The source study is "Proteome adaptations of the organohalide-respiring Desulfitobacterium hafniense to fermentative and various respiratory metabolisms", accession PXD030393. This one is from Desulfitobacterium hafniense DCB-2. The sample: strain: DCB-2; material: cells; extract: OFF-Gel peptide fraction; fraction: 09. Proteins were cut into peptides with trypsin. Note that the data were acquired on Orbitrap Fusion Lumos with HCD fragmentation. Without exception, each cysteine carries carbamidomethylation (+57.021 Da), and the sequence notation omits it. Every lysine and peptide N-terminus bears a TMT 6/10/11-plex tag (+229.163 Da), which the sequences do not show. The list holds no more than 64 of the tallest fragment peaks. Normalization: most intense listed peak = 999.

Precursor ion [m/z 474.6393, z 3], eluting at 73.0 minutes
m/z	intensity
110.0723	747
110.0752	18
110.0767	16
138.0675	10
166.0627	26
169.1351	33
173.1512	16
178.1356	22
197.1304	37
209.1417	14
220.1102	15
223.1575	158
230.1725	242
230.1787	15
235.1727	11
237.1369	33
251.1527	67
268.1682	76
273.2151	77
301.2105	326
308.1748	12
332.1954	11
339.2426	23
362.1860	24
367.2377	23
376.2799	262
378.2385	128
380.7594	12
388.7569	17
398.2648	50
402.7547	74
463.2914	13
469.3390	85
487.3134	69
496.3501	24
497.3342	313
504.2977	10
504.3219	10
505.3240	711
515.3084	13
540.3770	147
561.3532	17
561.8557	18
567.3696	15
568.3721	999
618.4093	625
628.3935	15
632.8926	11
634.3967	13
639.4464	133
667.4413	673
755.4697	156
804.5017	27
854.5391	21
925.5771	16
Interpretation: APVAVHIEK, confident, 99%
Formula: C60[13C]8H114N14[15N]2O16 | Monoisotopic mass: 1420.8808 Da | Mass error: +10.7 ppm | Bond coverage: 8 of 8 | Protein: Uncharacterized protein (Dhaf_2142, B8FS38) | Position in protein: 81-89 | Stretches of unproven order: none
Fragment matches:
y1	376.2799
y2	505.3240
y3	618.4093
y4	755.4697
y4²⁺	378.2385
y5	854.5391
y6	925.5771
y6²⁺	463.2914
y8²⁺	561.3532
b1	301.2105
b2	398.2648
b3	497.3342
b4	568.3721
b5	667.4413
b6	804.5017
b6²⁺	402.7547
y2-H2O	487.3134
a1	273.2151
a3	469.3390
a4	540.3770
a5	639.4464
PV-CO internal	169.1351
PV internal	197.1304
VH-CO internal	209.1417
HI-CO internal	223.1575
VH internal	237.1369
HI internal	251.1527
PVA internal	268.1682
AVH internal	308.1748
PVAV internal	367.2377
PVAVH internal	504.2977
imm. H	110.0723
whole tag	230.1725
y8²⁺ isotope	561.8557